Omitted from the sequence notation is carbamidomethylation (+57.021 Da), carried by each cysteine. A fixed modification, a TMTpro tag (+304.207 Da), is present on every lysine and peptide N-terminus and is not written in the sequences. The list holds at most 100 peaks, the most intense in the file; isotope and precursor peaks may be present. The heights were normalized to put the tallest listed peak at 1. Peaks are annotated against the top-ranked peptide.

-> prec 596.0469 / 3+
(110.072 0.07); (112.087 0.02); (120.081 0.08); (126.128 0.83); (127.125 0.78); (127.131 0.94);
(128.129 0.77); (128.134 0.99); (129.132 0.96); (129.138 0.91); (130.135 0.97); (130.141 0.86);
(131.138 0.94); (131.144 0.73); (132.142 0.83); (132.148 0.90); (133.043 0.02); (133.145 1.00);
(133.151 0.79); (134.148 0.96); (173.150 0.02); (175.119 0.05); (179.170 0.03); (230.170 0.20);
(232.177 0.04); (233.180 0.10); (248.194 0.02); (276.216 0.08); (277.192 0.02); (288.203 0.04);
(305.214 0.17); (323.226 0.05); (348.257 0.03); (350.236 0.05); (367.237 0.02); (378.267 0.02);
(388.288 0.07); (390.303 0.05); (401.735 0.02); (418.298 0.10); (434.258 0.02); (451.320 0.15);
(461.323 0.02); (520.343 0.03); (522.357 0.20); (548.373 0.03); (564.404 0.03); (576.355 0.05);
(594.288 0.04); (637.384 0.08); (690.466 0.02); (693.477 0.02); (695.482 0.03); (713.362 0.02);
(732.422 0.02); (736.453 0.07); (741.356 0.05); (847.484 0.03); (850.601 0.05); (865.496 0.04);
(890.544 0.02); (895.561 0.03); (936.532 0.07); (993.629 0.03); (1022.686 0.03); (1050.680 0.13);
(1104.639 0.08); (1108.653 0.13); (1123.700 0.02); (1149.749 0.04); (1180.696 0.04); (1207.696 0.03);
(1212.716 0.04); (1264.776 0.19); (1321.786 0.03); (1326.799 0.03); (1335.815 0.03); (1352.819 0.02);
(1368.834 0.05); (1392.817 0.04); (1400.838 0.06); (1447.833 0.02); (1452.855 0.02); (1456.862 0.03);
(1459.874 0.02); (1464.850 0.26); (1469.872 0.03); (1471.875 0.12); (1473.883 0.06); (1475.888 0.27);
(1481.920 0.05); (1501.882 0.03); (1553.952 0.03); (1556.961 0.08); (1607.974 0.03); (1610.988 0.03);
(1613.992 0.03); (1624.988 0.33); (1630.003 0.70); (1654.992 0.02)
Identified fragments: y1+ +K = 451.32 | y2+ +A = 522.36 | y3+ +D = 637.38 | y4+ +V = 736.45 | y5+ +E = 865.50 | y6+ +A = 936.53 | y7+ +K = 1368.83 | b1+ +L = 418.30 | b2+ +K = 850.60 | b3++ +A = 461.32 | b4+ +E = 1050.68 | b5+ +V = 1149.75 | b6+ +D = 1264.78 | b7+ +A = 1335.82 | y5-H2O+ = 847.48 | a1+ = 390.30 | a4+ = 1022.69 | intact tag = 305.21 | reporter ion = 126.13 | reporter ion = 127.13 | reporter ion = 127.13 | reporter ion = 128.13 | reporter ion = 128.13 | reporter ion = 129.13 | reporter ion = 129.14 | reporter ion = 130.14 | reporter ion = 130.14 | reporter ion = 131.14 | reporter ion = 131.14 | reporter ion = 132.14 | reporter ion = 132.15 | reporter ion = 133.15 | reporter ion = 133.15 | reporter ion = 134.15
ID: LKAEVDAK, probability 0.99
Elemental formula: C62[13C]21H143N13[15N]6O22; Calculated mass: 1785.1182 Da; Precursor mass error: +0.4 ppm

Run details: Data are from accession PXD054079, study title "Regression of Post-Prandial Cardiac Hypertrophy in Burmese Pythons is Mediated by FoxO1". Sample organism: Python bivittatus. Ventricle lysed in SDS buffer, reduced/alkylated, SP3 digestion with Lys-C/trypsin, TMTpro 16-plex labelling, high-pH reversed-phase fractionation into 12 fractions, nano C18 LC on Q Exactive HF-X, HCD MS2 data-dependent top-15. Digested with trypsin. The mass spectrometer used for acquisition was Q Exactive HF-X. Note that fragments of known charge are reported as if singly charged.